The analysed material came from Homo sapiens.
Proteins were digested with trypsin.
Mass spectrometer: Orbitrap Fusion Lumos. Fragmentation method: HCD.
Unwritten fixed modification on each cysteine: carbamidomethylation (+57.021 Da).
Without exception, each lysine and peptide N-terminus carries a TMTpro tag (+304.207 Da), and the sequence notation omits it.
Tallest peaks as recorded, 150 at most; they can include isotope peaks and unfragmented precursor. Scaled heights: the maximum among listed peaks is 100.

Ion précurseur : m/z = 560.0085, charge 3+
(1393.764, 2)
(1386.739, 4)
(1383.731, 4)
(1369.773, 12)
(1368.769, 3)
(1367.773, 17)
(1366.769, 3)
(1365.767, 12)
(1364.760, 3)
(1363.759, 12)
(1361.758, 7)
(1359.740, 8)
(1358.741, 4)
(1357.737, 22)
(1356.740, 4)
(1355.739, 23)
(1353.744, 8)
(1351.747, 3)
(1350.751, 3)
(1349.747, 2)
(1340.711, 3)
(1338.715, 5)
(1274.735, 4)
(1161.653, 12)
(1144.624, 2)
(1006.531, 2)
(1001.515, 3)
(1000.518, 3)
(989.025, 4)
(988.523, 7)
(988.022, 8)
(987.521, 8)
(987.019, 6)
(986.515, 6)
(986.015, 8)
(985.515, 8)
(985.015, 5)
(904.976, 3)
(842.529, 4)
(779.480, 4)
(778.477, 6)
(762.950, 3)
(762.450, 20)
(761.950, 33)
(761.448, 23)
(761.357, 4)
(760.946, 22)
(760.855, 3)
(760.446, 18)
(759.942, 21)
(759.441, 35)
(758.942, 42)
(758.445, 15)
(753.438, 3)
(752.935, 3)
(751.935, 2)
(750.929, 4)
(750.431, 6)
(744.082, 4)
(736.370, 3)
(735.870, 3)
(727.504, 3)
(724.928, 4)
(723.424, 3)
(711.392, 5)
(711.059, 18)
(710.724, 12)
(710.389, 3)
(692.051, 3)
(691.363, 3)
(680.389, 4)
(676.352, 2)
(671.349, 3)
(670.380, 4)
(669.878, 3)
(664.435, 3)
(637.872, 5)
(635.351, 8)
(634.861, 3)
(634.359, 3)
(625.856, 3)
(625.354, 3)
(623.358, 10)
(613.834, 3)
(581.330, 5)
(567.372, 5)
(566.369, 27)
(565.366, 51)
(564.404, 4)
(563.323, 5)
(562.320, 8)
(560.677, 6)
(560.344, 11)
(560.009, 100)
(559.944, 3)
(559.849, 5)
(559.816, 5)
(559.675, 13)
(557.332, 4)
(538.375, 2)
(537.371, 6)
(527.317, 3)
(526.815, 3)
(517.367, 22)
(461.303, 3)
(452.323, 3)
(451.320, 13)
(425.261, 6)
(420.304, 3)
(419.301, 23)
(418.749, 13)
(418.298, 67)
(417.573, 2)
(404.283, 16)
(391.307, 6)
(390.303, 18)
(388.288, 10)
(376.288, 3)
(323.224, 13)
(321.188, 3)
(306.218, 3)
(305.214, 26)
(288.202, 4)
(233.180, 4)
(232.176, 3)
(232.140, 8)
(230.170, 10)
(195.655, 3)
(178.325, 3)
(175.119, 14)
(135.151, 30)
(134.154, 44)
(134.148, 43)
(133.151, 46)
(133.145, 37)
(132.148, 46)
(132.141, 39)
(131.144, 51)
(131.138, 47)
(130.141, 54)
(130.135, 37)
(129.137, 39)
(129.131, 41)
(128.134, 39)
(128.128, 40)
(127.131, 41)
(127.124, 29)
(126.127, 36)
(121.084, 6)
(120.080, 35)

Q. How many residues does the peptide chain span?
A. Peptide length = 9 residues.

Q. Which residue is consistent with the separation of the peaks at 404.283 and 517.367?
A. That is a gap of 113.084, so it matches leucine or isoleucine (L/I) (residue mass 113.084).

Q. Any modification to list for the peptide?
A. Nope.

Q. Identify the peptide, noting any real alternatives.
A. VIPLDRDNK
Posterior probability: 0.99
Could also be: none

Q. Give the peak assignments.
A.
126.127 → reporter ion
127.124 → reporter ion
127.131 → reporter ion
128.128 → reporter ion
128.134 → reporter ion
129.131 → reporter ion
129.137 → reporter ion
130.135 → reporter ion
130.141 → reporter ion
131.138 → reporter ion
131.144 → reporter ion
132.141 → reporter ion
132.148 → reporter ion
133.145 → reporter ion
133.151 → reporter ion
134.148 → reporter ion
134.154 → reporter ion
135.151 → reporter ion
305.214 → whole tag
306.218 → whole tag M+1
376.288 → a1
404.283 → b1
418.749 → y4 2+
451.320 → y1
452.323 → y1 M+1
517.367 → b2
557.332 → b7 2+
560.009 → precursor 3+
560.344 → precursor 3+ M+1
560.677 → precursor 3+ M+2
565.366 → y2
566.369 → y2 M+1
567.372 → y2 M+2
581.330 → y7 2+
637.872 → y8 2+
680.389 → y3
727.504 → b4
842.529 → b5
1144.624 → y7-NH3
1161.653 → y7
1274.735 → y8

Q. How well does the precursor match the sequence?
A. The calculated m/z is 560.0096, so the error is -2.0 ppm.

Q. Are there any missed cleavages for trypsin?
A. Count: 1. Location: after R6.